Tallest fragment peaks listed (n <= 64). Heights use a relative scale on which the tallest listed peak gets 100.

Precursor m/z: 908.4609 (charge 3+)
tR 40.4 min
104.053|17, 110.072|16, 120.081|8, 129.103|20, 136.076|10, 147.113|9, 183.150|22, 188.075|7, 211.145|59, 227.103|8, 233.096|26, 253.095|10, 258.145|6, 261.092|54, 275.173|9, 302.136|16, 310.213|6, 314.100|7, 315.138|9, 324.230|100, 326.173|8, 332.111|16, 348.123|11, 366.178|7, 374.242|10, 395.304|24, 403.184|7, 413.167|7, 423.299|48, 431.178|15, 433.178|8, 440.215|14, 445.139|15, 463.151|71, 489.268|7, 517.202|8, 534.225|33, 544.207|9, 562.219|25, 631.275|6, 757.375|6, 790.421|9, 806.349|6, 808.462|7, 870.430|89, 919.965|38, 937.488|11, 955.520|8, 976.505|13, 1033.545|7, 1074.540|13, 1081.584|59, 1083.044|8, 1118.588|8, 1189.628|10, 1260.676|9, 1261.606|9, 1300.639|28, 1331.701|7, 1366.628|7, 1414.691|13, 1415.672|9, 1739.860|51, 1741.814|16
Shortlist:
1. MESDVPLIVPEVNPEHFGMLDVQK: almost certain, 99%
Chemical formula: C121H191N29O38S2
Mass error: +9.6 ppm
Matched intensity: 82%
Bonds covered: 17 of 23
Protein's organism: Methanococcus maripaludis
Order not shown by the fragments: M1-E2, P6-L7, P10-E11, P14-E15, G18-L20
Peak identities:
324.230: int. PLI
870.430: y15++
463.151: b4
211.145: int. PL
1081.584: y19++
261.092: b2
1739.860: y15
423.299: int. VPLI
919.965: y16++
534.225: a5
1300.639: y11
233.096: a2
562.219: b5
183.150: int. PL-CO
129.103: y1-H2O
104.053: immonium M
332.111: int. ESD
302.136: int. SDV
110.072: immonium H
431.178: int. ESDV
445.139: b4-H2O
440.215: int. PEVN
1414.691: y12
1074.540: y9
976.505: y17++
937.488: y8
348.123: b3
374.242: y3
790.421: y7
147.113: y1
275.173: y2
544.207: b5-H2O
227.103: int. PE
326.173: int. VPE
120.081: immonium F
489.268: y4
314.100: int. ESD-H2O
310.213: int. VPL
258.145: y2-NH3
757.375: y13++
Another precursor seems to contribute: HDIYYNTVDGTLAAAYFYKDLAAK/3 at m/z 908.45, with b2 253.095, b3 366.178, b6 806.349, y7 808.462, y9 1118.588, y10 1189.628, y11 1260.676, y12 1331.701

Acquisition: The study's record names Nitratidesulfovibrio vulgaris str. Hildenborough and Methanococcus maripaludis S2. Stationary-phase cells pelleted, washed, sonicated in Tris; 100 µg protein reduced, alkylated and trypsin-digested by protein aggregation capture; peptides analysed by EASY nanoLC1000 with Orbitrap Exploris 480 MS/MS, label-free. Recorded for this sample: material: whole cells; medium: CCMA medium, anaerobic, 37 °C; time: stationary phase. Protease: trypsin. The spectra come from Orbitrap Exploris 480, and fragmentation was by HCD.